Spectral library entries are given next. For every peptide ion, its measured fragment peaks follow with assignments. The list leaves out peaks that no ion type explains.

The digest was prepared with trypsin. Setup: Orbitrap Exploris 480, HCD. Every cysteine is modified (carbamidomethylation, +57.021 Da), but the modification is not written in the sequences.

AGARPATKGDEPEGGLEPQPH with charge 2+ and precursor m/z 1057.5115
156.077	8.0 y1
226.118	4.3 int. PQ
235.118	25.3 y2-H2O
253.129	100.0 y2
356.204	8.6 b4
478.240	64.8 y4
589.277	7.0 y5-H2O
753.436	5.5 b8
810.448	3.7 b9
818.897	6.3 b17^2
834.409	11.7 y8
925.488	31.2 b10
931.458	11.7 b19^2
993.475	10.3 y19^2
1048.513	10.0 prec-H2O^2
1048.999	18.5 prec-NH3^2
1054.536	20.3 b11
1060.501	14.3 y10
1189.548	14.3 y11
1280.618	10.5 b13
1507.741	4.8 b16
1508.755	5.8 b16 13C
1636.792	60.6 b17
1861.905	32.9 b19
Confidence: confident

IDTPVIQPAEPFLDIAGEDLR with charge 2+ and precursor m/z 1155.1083
169.134	7.9 int. PV-CO
175.119	2.1 y1
197.128	13.1 int. PV
229.118	2.5 b2
242.150	4.4 int. IQ
288.203	11.9 y2
298.138	3.0 int. PAE
298.176	4.9 int. TPV
310.213	12.3 int. PVI
330.165	5.4 b3
395.191	1.8 int. PAEP
403.229	1.9 y3
413.202	6.8 int. DTPV
427.216	3.5 b4
438.270	17.4 int. PVIQ
498.293	3.6 a5
508.276	8.8 b5-H2O
526.287	22.4 b5
589.294	4.6 y5
611.377	3.1 a6
621.360	9.0 b6-H2O
639.369	14.8 b6
660.332	6.2 y6
739.433	1.9 a7
749.419	9.7 b7-H2O
767.429	18.3 b7
771.893	2.0 y14^2
772.399	2.1 y14^2 13C
773.414	10.3 y7
826.919	2.1 y15-H2O^2
888.442	4.5 y8
990.521	3.1 y18^2
991.021	4.6 y18^2 13C
1001.530	2.6 y9
1064.559	2.8 b10
1245.646	31.7 y11
1445.738	6.1 y13
1542.779	100.0 y14
1653.818	15.3 y15-NH3
1670.845	16.7 y15
1783.918	9.7 y16
Confidence: confident